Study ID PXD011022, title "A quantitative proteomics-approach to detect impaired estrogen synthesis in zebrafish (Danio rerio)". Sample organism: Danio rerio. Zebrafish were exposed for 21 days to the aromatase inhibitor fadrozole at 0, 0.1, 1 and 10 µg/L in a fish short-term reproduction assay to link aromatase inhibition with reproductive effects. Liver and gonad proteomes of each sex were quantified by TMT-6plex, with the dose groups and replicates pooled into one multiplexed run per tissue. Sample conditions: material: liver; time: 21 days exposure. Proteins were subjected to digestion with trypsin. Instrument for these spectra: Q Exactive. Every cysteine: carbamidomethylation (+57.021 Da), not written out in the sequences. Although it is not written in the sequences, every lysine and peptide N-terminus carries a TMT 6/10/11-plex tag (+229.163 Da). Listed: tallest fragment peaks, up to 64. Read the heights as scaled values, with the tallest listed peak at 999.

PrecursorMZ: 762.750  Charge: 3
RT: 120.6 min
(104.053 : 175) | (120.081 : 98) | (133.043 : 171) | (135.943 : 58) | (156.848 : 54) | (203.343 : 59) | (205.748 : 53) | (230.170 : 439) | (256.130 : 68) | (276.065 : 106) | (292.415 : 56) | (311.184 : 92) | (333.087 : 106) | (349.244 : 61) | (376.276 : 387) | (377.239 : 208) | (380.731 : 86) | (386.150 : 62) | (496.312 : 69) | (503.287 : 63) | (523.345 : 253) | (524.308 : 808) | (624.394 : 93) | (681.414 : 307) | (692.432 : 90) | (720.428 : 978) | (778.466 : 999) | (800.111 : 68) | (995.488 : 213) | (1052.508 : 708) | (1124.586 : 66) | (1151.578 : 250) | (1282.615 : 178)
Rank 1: FFPVCDGVMLLPGTFK
Match probability: 0.99
Competing matches: -
Mods: only the fixed ones; Molecular formula: C103[13C]8H170N20[15N]2O25S2; Calculated monoisotopic mass: 2285.2358 Da; Matched intensity: 92%; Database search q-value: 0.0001; Order taken from the database: P3-V4, C5-D6
Identified fragments: [(104.053, "imm. M"), (120.081, "imm. F"), (133.043, "imm. C(cam)"), (230.170, "whole tag"), (256.130, "internal PGT"), (276.065, "internal CD"), (333.087, "internal CDG"), (349.244, "a1+"), (376.276, "y1+"), (377.239, "b1+"), (380.731, "y5-H2O++"), (496.312, "a2+"), (523.345, "y2+"), (524.308, "b2+"), (624.394, "y3+"), (681.414, "y4+"), (692.432, "a4+"), (720.428, "b4+"), (778.466, "y5+"), (995.488, "b6+"), (1052.508, "b7+"), (1151.578, "b8+"), (1282.615, "b9+")]